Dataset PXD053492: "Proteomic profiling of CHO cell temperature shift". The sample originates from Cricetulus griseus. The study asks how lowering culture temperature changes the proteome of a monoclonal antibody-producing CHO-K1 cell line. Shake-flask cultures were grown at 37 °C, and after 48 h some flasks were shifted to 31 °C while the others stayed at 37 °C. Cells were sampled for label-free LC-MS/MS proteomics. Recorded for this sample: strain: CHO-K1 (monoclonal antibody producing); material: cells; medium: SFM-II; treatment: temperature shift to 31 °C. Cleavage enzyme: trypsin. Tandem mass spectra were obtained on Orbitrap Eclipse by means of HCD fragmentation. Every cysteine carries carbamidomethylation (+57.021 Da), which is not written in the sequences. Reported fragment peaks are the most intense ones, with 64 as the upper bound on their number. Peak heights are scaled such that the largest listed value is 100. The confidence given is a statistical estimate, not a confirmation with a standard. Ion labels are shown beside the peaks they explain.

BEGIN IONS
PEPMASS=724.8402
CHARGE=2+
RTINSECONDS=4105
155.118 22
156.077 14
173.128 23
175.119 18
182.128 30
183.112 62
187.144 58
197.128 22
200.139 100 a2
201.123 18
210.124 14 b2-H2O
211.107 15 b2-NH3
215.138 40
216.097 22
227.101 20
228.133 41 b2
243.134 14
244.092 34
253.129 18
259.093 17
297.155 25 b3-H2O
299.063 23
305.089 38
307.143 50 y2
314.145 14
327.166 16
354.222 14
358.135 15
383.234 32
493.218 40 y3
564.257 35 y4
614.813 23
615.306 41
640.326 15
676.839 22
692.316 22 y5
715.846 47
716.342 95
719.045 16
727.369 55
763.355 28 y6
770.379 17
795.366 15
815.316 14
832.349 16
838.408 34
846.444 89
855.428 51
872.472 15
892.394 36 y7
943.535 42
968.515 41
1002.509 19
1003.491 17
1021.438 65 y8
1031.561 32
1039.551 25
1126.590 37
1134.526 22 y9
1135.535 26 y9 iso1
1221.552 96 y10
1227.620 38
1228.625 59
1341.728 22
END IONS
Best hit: QVSIEEAQAWCK
Confidence: 99%
Modifications: only the fixed ones
Calculated mass: 1447.6766 Da
Matched intensity: 29%
Bond coverage: 9 of 11
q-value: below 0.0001
Protein's organism: Cricetulus griseus